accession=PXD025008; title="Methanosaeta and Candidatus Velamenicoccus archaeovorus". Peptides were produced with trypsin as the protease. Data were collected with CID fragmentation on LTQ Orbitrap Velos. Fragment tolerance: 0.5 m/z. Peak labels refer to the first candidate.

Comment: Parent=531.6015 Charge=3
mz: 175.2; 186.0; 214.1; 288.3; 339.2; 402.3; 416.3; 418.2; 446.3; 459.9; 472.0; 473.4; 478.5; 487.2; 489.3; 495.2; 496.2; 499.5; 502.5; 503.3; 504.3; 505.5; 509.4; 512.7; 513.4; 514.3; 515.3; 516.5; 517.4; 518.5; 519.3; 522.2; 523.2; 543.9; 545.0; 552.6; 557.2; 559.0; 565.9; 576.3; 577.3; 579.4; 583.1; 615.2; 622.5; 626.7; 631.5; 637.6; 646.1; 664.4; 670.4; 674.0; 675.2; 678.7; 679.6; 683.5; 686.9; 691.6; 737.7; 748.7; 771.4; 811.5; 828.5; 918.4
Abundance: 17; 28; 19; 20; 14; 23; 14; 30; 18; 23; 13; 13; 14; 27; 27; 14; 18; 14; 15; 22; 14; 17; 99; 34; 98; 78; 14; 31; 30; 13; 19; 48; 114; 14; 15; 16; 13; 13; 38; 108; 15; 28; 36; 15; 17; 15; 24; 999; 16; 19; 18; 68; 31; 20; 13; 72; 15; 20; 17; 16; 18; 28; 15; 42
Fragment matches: 418.2 y3 | 489.3 y4 | 576.3 y5 | 683.5 y12++ | 918.4 b8 | 459.9 b8++ | 509.4 b9++ | 523.2 b5-H2O | 579.4 b11-H2O++ | 513.4 a5 | 577.3 y5 13C
Peptide call: NLIEATEFVSAQDR (confidence 99%)
Monoisotopic mass: 1591.7842 Da; Error: -1.0 ppm; Matched intensity: 24%; Cleavages seen: 5 of 13; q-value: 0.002; Measured neutral mass: 1591.783 Da; Order not shown by the fragments: N1-L2, I3-F8, Q12-R14